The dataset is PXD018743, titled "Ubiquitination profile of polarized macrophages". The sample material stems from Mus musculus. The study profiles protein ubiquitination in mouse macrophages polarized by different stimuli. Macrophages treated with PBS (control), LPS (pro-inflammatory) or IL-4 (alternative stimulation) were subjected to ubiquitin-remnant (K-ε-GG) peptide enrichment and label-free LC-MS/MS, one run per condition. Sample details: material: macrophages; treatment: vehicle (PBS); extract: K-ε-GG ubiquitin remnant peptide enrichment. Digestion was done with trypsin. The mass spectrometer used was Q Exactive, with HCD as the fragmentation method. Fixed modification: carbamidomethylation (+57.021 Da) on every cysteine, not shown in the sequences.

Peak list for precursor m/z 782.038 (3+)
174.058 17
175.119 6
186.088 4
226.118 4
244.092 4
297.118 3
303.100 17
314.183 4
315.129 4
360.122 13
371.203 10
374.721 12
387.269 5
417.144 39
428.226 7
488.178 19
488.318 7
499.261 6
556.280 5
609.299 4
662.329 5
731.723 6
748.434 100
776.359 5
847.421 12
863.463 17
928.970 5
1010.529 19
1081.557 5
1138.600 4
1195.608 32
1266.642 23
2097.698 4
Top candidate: (ac)-MEGGAYGAGK(gg)AGGAFDPYTLVR
Confidence: 99%
Mods: acetylation on the N-terminus and a diglycine remnant of ubiquitin on K10
Molecular formula: C103H154N28O33S
Intensity explained: 90%
Cleavages seen: 15 of 21
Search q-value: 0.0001
Protein match: Synaptogyrin-1 (Syngr1, O55100)
Protein positions: 1-22
Neutral mass: 2343.092 Da
Assigned peaks: 175.12 y1 | 387.27 y3 | 488.32 y4 | 748.43 y6 | 374.72 y6^2 | 863.46 y7 | 1010.53 y8 | 1081.56 y9 | 1138.60 y10 | 1195.61 y11 | 1266.64 y12 | 928.97 y17^2 | 662.33 y19^3 | 174.06 b1 | 303.10 b2 | 360.12 b3 | 417.14 b4 | 488.18 b5 | 776.36 p-NH3^3 | 186.09 int(GGA) | 244.09 int(EGG) | 314.18 int(K(gg)A) | 315.13 int(EGGA) | 371.20 int(AGK(gg)) | 428.23 int(GAGK(gg))